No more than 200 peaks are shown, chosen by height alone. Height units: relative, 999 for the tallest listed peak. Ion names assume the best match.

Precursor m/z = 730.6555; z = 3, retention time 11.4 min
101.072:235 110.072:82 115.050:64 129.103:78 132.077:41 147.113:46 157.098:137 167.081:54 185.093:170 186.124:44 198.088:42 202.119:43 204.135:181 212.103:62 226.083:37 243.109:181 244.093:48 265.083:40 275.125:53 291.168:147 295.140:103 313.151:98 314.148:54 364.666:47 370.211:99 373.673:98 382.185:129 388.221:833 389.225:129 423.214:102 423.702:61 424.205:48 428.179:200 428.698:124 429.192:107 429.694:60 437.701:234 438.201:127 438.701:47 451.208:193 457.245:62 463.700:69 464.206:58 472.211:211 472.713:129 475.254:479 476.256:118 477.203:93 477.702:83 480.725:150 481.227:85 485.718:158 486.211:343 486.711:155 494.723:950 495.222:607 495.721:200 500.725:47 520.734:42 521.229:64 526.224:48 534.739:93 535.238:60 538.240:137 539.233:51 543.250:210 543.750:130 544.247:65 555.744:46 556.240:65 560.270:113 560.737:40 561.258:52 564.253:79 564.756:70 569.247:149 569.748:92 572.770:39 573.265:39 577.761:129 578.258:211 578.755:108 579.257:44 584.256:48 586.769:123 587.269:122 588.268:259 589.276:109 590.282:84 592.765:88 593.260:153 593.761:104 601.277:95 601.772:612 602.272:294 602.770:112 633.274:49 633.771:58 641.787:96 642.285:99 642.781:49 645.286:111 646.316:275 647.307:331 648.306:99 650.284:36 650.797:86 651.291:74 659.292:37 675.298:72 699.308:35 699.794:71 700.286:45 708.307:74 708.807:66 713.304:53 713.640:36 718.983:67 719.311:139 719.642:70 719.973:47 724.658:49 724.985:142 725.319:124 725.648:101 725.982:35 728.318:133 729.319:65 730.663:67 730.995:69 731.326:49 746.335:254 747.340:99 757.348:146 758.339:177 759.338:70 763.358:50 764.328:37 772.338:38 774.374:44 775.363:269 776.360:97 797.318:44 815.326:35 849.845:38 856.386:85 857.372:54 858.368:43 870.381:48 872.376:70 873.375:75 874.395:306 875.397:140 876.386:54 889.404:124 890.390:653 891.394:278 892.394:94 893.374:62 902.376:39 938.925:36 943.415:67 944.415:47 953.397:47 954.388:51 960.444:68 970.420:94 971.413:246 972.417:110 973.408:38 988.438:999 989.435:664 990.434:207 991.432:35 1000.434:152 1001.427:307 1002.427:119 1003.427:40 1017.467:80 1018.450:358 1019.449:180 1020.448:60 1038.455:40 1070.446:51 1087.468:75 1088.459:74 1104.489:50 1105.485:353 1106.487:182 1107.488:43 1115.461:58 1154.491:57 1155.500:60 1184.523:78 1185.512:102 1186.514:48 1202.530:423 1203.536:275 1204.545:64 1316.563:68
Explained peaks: y1 +K at 147.113; y2 +G at 204.135; y3 +S at 291.168; y4 +P at 388.221; y5 +S at 475.254; y7 +GN[+0.9840] at 647.307; y8 +Q at 775.363; y9 +D at 890.390; y10 +Q at 1018.450; y11 +S at 1105.485; y12 +P at 1202.530; y12^2+ at 601.772; y13 +N at 1316.563; y17^2+ at 870.381; y18^2+ +H at 938.925; y20^2+ +QA at 1038.455; b2 +GG at 115.050; b3 +Q at 243.109; b4 +A at 314.148; b5 +H at 451.208; b6 +H at 588.268; b7 +G at 645.286; b8 +T at 746.335; b8^2+ at 373.673; b9 +Q at 874.395; b9^2+ at 437.701; b10 +N at 988.438; b10^2+ at 494.723; b11^2+ +P at 543.250; b12^2+ +S at 586.769; b13^2+ +Q at 650.797; b14^2+ +D at 708.307; b15^2+ +Q at 772.338; y1-H2O at 129.103; y2-H2O at 186.124; y4-H2O at 370.211; y5-H2O at 457.245; y8-H2O at 757.348; y8-NH3 at 758.339; y9-H2O at 872.376; y10-H2O at 1000.434; y10-NH3 at 1001.427; y10-H2O^2+ at 500.725; y11-H2O at 1087.468; y12-H2O at 1184.523; y12-NH3 at 1185.512; y12-H2O^2+ at 592.765; y12-NH3^2+ at 593.260; y13-NH3^2+ at 650.284; b3-NH3 at 226.083; b8-H2O at 728.318; b8-H2O^2+ at 364.666; b9-H2O at 856.386; b9-NH3 at 857.372; b9-H2O^2+ at 428.698; b9-NH3^2+ at 429.192; b10-H2O at 970.420; b10-NH3 at 971.413; b10-H2O^2+ at 485.718; b10-NH3^2+ at 486.211; b11-NH3^2+ at 534.739; b12-NH3 at 1155.500; b12-H2O^2+ at 577.761; b12-NH3^2+ at 578.258; b13-H2O^2+ at 641.787; b13-NH3^2+ at 642.285; b14-H2O^2+ at 699.308; b14-NH3^2+ at 699.794; b17-NH3^2+ at 849.845; b18-NH3^2+ at 893.374; a5 at 423.214; a6 at 560.270; a10 at 960.444; prec-H2O^3+ at 724.658; prec-NH3^3+ at 724.985; prec^3+ at 730.663; internal PS-CO at 157.098; internal PS-H2O at 167.081; internal PS at 185.093; internal NP at 212.103; internal QD at 244.093; internal HH at 275.125; internal PSQ-H2O at 295.140; internal PSQ at 313.151; internal PSQD at 428.179; internal PSQDQ at 556.240; Q immonium at 101.072; H immonium at 110.072; y4 iso1 at 389.225; b9-NH3^2+ iso1 at 429.694; b9^2+ iso1 at 438.201; b9^2+ iso2 at 438.701; y5 iso1 at 476.256; b10-NH3^2+ iso1 at 486.711; b10^2+ iso1 at 495.222; b10^2+ iso2 at 495.721; b11-NH3^2+ iso1 at 535.238; b11^2+ iso1 at 543.750; b11^2+ iso2 at 544.247; b12-NH3^2+ iso1 at 578.755; b12-NH3^2+ iso2 at 579.257; b12^2+ iso1 at 587.269; b6 iso1 at 589.276; b6 iso2 at 590.282; y12-NH3^2+ iso1 at 593.761; y12^2+ iso1 at 602.272; y12^2+ iso2 at 602.770; b13-NH3^2+ iso1 at 642.781; y7 iso1 at 648.306; b14^2+ iso1 at 708.807; prec-NH3^3+ iso1 at 725.319; prec-NH3^3+ iso2 at 725.648; prec-NH3^3+ iso3 at 725.982; b8-H2O iso1 at 729.319; prec^3+ iso1 at 730.995; prec^3+ iso2 at 731.326; b8 iso1 at 747.340; y8-NH3 iso1 at 759.338; y8 iso1 at 776.360; b9-NH3 iso1 at 858.368; y9-H2O iso1 at 873.375; b9 iso1 at 875.397; y9 iso1 at 891.394; y9 iso2 at 892.394; b10-NH3 iso1 at 972.417; b10 iso1 at 989.435; b10 iso2 at 990.434; b10 iso3 at 991.432; y10-NH3 iso1 at 1002.427; y10-NH3 iso2 at 1003.427; y10 iso1 at 1019.449; y10 iso2 at 1020.448; y11 iso1 at 1106.487; y11 iso2 at 1107.488; y12-NH3 iso1 at 1186.514; y12 iso1 at 1203.536; y12 iso2 at 1204.545
Proposed sequence: GGQAHHGTQNPSQDQGN[+0.9840]SPSGK (prob. 90%); alternatively GGQAHHGTQNPSQDQ[+0.9840]GNSPSGK (prob. 10%)
The peaks do not settle the modification site.
Mods: deamidation on N17; Monoisotopic mass: 2188.9482 Da; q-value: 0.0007; Organism: Homo sapiens; Observed mass: 2188.945 Da; Stretches of unproven order: G16-N17

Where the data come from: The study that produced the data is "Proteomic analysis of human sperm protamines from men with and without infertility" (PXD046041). Organism of origin: Homo sapiens. Hypotonic sperm lysis, reduction/alkylation, HCl acid extraction and TCA precipitation of protamines; SDS-PAGE protamine 1/2 bands digested with trypsin, chymotrypsin or elastase; nanoLC C18 30 min gradient, Orbitrap Fusion Lumos data-dependent MS/MS. Conditions of this sample: material: sperm; extract: acid-extracted protamines, gel bands of protamine 1 and 2. The enzyme used for digestion was trypsin. Instrument = Orbitrap Fusion Lumos.